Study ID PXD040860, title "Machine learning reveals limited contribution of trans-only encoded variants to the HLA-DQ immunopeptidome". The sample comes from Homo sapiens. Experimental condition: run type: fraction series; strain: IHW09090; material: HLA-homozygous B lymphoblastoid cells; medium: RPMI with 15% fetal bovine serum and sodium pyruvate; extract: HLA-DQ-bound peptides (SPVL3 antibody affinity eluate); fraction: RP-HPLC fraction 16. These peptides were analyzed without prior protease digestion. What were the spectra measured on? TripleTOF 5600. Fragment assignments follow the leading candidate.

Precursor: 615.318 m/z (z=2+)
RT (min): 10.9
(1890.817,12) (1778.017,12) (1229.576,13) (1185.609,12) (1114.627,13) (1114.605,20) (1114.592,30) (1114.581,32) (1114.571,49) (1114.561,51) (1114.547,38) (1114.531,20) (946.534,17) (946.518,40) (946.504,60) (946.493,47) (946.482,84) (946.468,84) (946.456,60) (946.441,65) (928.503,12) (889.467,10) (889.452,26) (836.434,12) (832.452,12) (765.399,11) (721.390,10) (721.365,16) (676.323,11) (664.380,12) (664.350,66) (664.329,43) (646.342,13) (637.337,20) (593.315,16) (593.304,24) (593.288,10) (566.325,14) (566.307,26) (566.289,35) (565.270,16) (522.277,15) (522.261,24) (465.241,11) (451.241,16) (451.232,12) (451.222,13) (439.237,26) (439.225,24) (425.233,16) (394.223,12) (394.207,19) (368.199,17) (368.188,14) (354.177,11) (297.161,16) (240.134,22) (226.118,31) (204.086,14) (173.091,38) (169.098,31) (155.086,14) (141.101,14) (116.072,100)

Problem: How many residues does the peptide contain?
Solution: 16 residues long.

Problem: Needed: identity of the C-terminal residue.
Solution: It is proline (P).

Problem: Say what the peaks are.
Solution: 116.072 is y1; 946.468 is b13; 664.350 is b9; 1114.561 is b15; 566.289 is y7; 169.098 is y2-H2O; 226.118 is b3; 889.452 is b12; 522.261 is b7; 593.304 is b8; 240.134 is internal APA; 637.337 is y8; 394.207 is b5; 646.342 is b9-H2O; 451.232 is internal PAGGPA; 836.434 is y11; 465.241 is b6; 765.399 is y10

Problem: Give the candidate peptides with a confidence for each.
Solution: GPAPAAGAAPAGGPAP [0.99]

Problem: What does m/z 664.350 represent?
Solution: The peak at m/z 664.350 comes from b9, that is, the first 9 residues (GPAPAAGAA), charge 1+.